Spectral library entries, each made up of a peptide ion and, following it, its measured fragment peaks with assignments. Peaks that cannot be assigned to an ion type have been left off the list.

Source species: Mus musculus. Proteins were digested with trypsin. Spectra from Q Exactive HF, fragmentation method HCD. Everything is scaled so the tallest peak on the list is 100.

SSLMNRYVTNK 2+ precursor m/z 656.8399
129.102  100 "y1-H2O+"
130.086  36 "y1-NH3+"
136.076  30 "immonium Y"
147.076  14 "a2+"
147.113  78 "y1+"
175.071  12 "b2+"
244.129  16 "y2-NH3+"
261.154  27 "y2+"
270.143  19 "b3-H2O+"
288.153  11 "b3+"
362.204  19 "y3+"
569.798  12 "y9++"
647.829  21 "prec-H2O++"
648.314  26 "prec-NH3++"
689.328  10 "b6+"
852.394  12 "b7+"
877.453  7 "y7-NH3+"
923.478  23 "a8+"
951.468  41 "b8+"
1008.504  21 "y8-NH3+"
1025.523  26 "y8+"
1052.516  30 "b9+"
1138.568  11 "a10+"
1166.567  27 "b10+"
Est. probability: 99%